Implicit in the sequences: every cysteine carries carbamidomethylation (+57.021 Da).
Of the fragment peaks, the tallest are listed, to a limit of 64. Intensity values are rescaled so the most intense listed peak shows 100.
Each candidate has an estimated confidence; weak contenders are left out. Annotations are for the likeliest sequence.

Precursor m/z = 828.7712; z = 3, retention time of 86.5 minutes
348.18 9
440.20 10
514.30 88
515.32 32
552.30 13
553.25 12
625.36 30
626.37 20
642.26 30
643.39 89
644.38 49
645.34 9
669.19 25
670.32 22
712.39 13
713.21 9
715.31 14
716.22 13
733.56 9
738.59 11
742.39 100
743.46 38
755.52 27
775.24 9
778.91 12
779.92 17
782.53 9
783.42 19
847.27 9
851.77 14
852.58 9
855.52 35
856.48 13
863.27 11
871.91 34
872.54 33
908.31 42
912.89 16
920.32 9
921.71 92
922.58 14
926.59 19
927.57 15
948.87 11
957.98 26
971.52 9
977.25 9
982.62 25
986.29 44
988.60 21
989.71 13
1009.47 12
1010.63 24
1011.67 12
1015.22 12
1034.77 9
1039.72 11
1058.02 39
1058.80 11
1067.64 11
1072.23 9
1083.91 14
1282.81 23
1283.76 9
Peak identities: 440.20 (b5-18), 514.30 (y5), 515.32 (y5 isotope), 625.36 (y6-18), 643.39 (y6), 644.38 (y6 isotope), 715.31 (b15^2), 742.39 (y7), 743.46 (y7 isotope), 779.92 (b16^2), 783.42 (b8), 851.77 (y17^2), 855.52 (y8), 856.48 (y8 isotope), 871.91 (b18^2), 908.31 (y18^2), 921.71 (b19^2), 926.59 (y9), 977.25 (b20-18^2), 982.62 (a10), 986.29 (b20^2), 1010.63 (b10), 1011.67 (b10 isotope), 1034.77 (b21^2), 1067.64 (b11), 1282.81 (b14), 1283.76 (b14 isotope)
Sequence: DGAVS(fo)LVINLGSGAFEAIVEPVNGK [0.40]; else (fo)-DGAVSLVINLGSGAFEAIVEPVNGK [0.25]
The site of the modification is ambiguous.
Measured neutral mass: 2483.292 Da

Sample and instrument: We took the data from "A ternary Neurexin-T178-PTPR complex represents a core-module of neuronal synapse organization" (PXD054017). The study's record names Mus musculus and Rattus norvegicus. The sample: material: brain membrane fraction; treatment: affinity purification with anti-NRX1-3; method: Orbitrap Elite, CID top10. The proteins had been digested by trypsin. Fragmentation mode: CID. Fragments were measured at unit resolution, so match them within 0.5 m/z.